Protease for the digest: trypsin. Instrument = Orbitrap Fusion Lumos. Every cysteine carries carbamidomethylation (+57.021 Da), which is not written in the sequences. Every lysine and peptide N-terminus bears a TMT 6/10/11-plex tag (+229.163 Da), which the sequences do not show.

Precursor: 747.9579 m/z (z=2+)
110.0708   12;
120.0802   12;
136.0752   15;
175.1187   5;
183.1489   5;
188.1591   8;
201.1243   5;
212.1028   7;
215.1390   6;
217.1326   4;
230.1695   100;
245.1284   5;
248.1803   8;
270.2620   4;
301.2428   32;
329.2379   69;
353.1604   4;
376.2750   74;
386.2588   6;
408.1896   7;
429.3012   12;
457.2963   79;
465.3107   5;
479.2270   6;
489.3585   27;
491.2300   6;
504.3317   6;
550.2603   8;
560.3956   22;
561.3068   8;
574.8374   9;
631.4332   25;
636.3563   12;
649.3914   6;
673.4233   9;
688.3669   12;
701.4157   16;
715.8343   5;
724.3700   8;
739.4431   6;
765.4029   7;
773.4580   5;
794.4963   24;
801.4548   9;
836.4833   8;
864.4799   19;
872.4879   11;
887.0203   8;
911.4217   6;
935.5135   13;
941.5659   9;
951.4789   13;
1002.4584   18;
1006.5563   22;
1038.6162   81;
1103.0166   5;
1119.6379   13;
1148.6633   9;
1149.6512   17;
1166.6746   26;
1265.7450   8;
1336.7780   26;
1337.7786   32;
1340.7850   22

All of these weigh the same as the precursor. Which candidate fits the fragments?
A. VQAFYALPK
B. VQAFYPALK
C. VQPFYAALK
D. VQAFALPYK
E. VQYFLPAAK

C
Matched b and y ions stand at 6 for A, 10 for B, 15 for C, 6 for D and 6 for E.

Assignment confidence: 0.99
Peak labels:
- 120.0802: imm. F
- 136.0752: imm. Y
- 217.1326: internal-PF-CO
- 230.1695: intact tag
- 245.1284: internal-PF
- 301.2428: a1+
- 329.2379: b1+
- 376.2750: y1+
- 408.1896: internal-PFY
- 429.3012: a2+
- 457.2963: b2+
- 479.2270: internal-PFYA
- 489.3585: y2+
- 560.3956: y3+
- 631.4332: y4+
- 673.4233: a4+
- 701.4157: b4+
- 739.4431: parent-NH3++
- 794.4963: y5+
- 836.4833: a5+
- 864.4799: b5+
- 935.5135: b6+
- 941.5659: y6+
- 1006.5563: b7+
- 1038.6162: y7+
- 1119.6379: b8+
- 1149.6512: y8-NH3+
- 1166.6746: y8+